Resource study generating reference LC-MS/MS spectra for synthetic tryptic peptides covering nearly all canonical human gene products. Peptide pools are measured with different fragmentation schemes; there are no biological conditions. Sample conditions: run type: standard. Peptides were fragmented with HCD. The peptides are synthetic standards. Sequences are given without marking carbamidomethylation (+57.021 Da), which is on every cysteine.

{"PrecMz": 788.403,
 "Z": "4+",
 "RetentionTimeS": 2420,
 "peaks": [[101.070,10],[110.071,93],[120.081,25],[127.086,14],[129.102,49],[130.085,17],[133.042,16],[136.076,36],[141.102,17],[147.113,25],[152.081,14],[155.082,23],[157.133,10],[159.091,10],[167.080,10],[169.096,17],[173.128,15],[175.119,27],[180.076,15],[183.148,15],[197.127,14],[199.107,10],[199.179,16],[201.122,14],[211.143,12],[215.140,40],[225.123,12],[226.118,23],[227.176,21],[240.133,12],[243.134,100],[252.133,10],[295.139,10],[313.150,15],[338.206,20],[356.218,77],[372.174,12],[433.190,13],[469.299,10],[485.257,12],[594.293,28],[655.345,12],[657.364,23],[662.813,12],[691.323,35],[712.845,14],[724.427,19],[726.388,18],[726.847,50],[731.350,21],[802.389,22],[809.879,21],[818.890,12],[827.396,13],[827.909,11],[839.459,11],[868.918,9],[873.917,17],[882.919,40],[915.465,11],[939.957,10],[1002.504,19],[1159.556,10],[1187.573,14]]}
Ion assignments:
y1 +K: 147.113
y5: 594.293
y6 +H: 731.350
y7 +A: 802.389
y8 +L: 915.465
y9 +S: 1002.504
b6: 655.345
b7 +A: 726.388
b11: 1187.573
b12²⁺ +H: 662.813
b13²⁺ +G: 691.323
b14²⁺ +A: 726.847
b16²⁺ +PS: 818.890
b17²⁺ +Q: 882.919
y1-H2O: 129.102
y1-NH3: 130.085
b16-H2O²⁺: 809.879
b17-H2O²⁺: 873.917
int(GAP): 226.118
int(PSQ-H2O): 295.139
int(PSQ): 313.150
imm. Q: 101.070
imm. H: 110.071
imm. C(cam): 133.042
Peptide: GRELAQALGCMHGAPSQLASLSLAHCSSLK (probable)
Mods: only the fixed ones | Elemental formula: C131H220N42O42S3 | Explained intensity: 43% | Neutral mass: 3149.583 Da | Residues whose order the peaks leave open: G1-Q6, L8-M11, P15-S16, L18-L21, C26-L29